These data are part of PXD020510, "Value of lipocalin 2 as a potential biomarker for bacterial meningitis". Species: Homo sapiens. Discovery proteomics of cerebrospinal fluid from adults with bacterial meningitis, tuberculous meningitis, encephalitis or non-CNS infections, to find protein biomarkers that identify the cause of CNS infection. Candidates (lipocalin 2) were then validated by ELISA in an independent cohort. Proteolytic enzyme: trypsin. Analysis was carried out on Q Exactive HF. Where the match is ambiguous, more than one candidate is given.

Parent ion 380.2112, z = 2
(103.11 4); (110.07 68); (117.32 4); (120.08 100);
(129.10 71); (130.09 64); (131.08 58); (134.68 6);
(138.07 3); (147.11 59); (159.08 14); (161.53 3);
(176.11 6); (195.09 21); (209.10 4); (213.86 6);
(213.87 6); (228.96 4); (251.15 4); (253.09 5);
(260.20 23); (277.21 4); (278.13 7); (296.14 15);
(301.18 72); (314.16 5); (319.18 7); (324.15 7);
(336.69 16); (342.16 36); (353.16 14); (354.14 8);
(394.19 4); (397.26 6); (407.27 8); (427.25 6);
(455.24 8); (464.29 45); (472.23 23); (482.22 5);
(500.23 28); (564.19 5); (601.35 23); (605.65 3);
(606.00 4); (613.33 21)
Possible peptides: {"SAHGFLK": "near certain"}
PTMs: none
Molecular formula: C35H54N10O9
Precursor error: +0.4 ppm
Intensity explained: 86%
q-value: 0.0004
Taxon: Homo sapiens
Precursor neutral mass: 758.408 Da
Cleavage: one end was not made by the enzyme
Assignments:
120.08 → immonium F
301.18 → y5^2
129.10 → y1-18
110.07 → immonium H
130.09 → y1-17
147.11 → y1
131.08 → a2
464.29 → y4
342.16 → HGF internal
500.23 → b5
601.35 → y5
260.20 → y2
472.23 → a5
195.09 → HG internal
336.69 → y6^2
296.14 → b3
353.16 → b4
159.08 → b2
407.27 → y3
455.24 → HGFL internal
278.13 → b3-18
482.22 → b5-18
209.10 → AH internal